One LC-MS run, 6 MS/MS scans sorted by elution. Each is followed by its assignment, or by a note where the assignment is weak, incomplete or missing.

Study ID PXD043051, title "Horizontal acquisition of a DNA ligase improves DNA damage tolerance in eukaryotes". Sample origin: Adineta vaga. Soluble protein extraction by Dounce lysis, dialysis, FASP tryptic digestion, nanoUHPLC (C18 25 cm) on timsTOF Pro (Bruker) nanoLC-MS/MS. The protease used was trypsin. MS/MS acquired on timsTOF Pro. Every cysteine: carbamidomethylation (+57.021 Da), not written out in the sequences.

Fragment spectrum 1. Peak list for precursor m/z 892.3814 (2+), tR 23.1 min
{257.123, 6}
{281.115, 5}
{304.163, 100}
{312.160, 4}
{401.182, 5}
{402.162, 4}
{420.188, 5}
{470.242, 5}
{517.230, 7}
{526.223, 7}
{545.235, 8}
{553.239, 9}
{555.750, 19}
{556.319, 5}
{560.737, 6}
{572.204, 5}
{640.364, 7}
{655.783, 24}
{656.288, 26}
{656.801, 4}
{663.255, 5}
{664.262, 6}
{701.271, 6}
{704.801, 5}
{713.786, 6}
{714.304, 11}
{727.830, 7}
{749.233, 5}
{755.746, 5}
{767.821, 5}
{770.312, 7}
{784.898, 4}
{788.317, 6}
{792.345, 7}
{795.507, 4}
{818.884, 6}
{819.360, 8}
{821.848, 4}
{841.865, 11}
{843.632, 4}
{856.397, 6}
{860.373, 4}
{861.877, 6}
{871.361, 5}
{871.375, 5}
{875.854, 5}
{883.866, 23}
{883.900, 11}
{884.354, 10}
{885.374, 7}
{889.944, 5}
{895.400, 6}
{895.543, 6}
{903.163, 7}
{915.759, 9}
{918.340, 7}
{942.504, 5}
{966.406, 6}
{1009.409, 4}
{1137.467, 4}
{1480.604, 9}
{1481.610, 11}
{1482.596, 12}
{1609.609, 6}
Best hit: unassigned
Precursor neutral mass: 1782.748 Da

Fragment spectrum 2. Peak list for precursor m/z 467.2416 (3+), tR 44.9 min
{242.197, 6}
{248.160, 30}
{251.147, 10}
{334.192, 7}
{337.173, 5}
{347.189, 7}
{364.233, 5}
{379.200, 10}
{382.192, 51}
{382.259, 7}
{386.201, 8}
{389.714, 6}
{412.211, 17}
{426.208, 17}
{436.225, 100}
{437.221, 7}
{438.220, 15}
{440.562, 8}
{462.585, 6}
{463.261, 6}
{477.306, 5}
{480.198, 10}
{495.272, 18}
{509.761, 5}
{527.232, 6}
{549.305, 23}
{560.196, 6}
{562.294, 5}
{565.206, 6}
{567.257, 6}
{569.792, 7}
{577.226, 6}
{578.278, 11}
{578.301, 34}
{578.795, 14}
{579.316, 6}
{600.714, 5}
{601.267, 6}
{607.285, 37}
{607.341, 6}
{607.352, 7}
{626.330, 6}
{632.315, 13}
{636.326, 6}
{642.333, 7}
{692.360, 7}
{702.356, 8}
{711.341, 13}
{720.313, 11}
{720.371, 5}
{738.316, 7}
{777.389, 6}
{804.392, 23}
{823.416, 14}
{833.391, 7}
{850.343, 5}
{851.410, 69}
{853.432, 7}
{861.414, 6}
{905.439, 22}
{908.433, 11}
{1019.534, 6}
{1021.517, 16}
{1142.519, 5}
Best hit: MIHITDT[-18.0106]GIGMTK, 40%; MLHITDT[-18.0106]GIGMTK, 40%; something unlisted, 20%
Precursor neutral mass: 1398.703 Da
Fragment ions for the leading candidate:
248.160 → y2
379.200 → y3
436.225 → y4
549.305 → y5
804.392 → y8
905.439 → y9
509.761 → y10^2
578.301 → y11^2
382.192 → b3
495.272 → b4
711.341 → b6
851.410 → b8
426.208 → b8^2
1021.517 → b10
569.792 → y11-NH3^2
626.330 → y12-NH3^2
833.391 → b8-H2O
823.416 → a8
364.233 → internal-IHI

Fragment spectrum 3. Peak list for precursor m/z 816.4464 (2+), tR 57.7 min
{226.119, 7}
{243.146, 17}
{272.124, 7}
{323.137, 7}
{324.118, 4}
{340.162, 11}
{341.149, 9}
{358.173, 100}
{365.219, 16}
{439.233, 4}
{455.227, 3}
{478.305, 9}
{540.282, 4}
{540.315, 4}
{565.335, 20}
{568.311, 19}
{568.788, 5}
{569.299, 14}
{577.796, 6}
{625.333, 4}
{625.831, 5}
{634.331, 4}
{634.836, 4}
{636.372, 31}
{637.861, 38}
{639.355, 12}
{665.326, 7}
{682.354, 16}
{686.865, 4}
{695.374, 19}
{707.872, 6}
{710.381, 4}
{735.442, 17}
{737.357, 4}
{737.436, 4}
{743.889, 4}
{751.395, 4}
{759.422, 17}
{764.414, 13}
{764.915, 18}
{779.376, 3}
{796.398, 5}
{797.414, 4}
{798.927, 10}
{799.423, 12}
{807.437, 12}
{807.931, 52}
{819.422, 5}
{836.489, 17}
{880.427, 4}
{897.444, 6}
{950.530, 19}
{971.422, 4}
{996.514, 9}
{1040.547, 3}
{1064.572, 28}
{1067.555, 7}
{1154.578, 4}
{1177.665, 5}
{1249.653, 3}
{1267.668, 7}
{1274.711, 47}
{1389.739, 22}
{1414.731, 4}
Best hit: NKDPINNTVASLFAK, 75%; something unlisted, 25%
Precursor neutral mass: 1630.878 Da
Fragment ions:
365.219 → y3
478.305 → y4
565.335 → y5
636.372 → y6
735.442 → y7
836.489 → y8
950.530 → y9
1064.572 → y10
1177.665 → y11
1274.711 → y12
637.861 → y12^2
1389.739 → y13
695.374 → y13^2
759.422 → y14^2
243.146 → b2
358.173 → b3
455.227 → b4
568.311 → b5
682.354 → b6
796.398 → b7
897.444 → b8
996.514 → b9
1067.555 → b10
1154.578 → b11
577.796 → b11^2
1267.668 → b12
634.331 → b12^2
1414.731 → b13
707.872 → b13^2
686.865 → y13-NH3^2
226.119 → b2-NH3
340.162 → b3-H2O
341.149 → b3-NH3
665.326 → b6-NH3
779.376 → b7-NH3
568.788 → b11-H2O^2
1249.653 → b12-H2O
625.333 → b12-H2O^2
540.315 → a5
807.437 → parent-H2O^2
807.931 → parent-NH3^2
439.233 → internal-PINN
540.282 → internal-PINNT
625.831 → b12-H2O^2 M+1
634.836 → b12^2 M+1

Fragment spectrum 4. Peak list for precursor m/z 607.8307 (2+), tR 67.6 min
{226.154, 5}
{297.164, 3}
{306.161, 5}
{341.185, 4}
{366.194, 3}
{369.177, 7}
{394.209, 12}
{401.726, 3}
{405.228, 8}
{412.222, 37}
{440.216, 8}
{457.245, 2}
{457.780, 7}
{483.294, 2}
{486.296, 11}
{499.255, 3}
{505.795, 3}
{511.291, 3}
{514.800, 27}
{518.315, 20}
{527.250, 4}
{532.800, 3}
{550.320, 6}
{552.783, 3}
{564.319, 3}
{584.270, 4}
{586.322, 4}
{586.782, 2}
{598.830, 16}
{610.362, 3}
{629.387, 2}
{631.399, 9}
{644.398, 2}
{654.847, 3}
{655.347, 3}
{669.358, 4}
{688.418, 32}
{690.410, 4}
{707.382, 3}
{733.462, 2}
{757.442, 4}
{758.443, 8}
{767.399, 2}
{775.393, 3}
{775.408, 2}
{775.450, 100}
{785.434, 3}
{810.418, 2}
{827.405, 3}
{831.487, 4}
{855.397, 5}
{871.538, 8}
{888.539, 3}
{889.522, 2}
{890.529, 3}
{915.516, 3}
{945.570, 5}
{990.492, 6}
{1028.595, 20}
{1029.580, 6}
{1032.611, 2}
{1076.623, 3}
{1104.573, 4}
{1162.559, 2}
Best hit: DAGT[-18.0106]ISGLIVMR, 90%
Mass error: -1.7 ppm | Precursor neutral mass: 1213.647 Da
Fragment ions:
306.161 → y2
405.228 → y3
518.315 → y4
631.399 → y5
688.418 → y6
775.450 → y7
888.539 → y8
486.296 → y9^2
1028.595 → y10
514.800 → y10^2
550.320 → y11^2
440.216 → b5
527.250 → b6
584.270 → b7
757.442 → y7-H2O
505.795 → y10-H2O^2
412.222 → a5
499.255 → a6
598.830 → parent-H2O^2
341.185 → internal-GT[-18.0106]IS

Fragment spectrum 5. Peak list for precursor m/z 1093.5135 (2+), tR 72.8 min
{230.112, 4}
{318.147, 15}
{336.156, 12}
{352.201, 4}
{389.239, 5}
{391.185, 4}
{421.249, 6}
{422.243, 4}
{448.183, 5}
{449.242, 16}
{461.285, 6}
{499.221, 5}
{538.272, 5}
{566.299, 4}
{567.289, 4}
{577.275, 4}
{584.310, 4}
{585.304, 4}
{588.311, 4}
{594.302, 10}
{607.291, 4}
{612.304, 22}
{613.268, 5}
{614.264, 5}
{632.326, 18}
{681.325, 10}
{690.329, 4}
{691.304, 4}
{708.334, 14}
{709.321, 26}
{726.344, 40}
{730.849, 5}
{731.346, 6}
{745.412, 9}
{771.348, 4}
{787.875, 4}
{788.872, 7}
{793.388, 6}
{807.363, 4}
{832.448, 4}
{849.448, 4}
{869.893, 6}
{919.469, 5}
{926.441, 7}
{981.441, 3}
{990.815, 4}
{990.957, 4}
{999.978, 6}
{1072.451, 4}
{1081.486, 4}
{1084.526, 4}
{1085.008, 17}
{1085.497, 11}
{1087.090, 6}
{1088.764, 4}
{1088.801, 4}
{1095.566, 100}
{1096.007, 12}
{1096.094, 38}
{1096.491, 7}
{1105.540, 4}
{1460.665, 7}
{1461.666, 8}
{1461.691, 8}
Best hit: TSFIYNPEEADSSLGDALEK, 99%
Mass error: +2.8 ppm | Precursor neutral mass: 2185.012 Da | Peptide ends: one end was not made by the enzyme
Fragment ions:
389.239 → y3
632.326 → y6
745.412 → y7
832.448 → y8
919.469 → y9
1105.540 → y11
1460.665 → y14
730.849 → y14^2
787.875 → y15^2
336.156 → b3
449.242 → b4
612.304 → b5
726.344 → b6
1081.486 → b9
990.957 → y18-NH3^2
318.147 → b3-H2O
594.302 → b5-H2O
708.334 → b6-H2O
709.321 → b6-NH3
421.249 → a4
584.310 → a5
1084.526 → parent-H2O^2
1085.008 → parent-NH3^2
731.346 → y14^2 M+1
1461.666 → y14 M+1

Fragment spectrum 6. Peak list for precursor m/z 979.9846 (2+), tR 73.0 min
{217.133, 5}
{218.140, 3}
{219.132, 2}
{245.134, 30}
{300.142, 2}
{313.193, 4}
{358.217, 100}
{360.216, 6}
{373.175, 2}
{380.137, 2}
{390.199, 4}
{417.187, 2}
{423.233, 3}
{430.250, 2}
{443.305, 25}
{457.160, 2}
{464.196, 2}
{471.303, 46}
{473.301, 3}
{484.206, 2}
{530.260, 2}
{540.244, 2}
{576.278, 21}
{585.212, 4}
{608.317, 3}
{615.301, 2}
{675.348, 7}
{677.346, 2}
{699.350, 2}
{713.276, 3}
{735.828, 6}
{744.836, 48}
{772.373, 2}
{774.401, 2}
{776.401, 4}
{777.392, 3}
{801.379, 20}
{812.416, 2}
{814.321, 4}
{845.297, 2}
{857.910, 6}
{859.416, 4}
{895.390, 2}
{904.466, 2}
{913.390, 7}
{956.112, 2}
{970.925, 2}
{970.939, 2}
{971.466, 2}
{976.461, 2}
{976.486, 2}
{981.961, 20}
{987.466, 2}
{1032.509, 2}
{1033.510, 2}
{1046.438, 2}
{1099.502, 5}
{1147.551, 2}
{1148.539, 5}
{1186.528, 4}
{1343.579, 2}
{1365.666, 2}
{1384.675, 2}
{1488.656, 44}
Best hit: MLLIPDEDQQTVWNEK, 99%
Mass error: +4.7 ppm | Precursor neutral mass: 1957.955 Da | Peptide ends: one end was not made by the enzyme
Fragment ions:
390.199 → y3
576.278 → y4
675.348 → y5
776.401 → y6
904.466 → y7
1032.509 → y8
1147.551 → y9
1488.656 → y12
744.836 → y12^2
801.379 → y13^2
857.910 → y14^2
245.134 → b2
358.217 → b3
471.303 → b4
812.416 → b7
373.175 → y3-NH3
735.828 → y12-H2O^2
1365.666 → b12-H2O
217.133 → a2
443.305 → a4
971.466 → parent-NH3^2
457.160 → internal-PDED
713.276 → internal-PDEDQQ
1033.510 → y8 M+1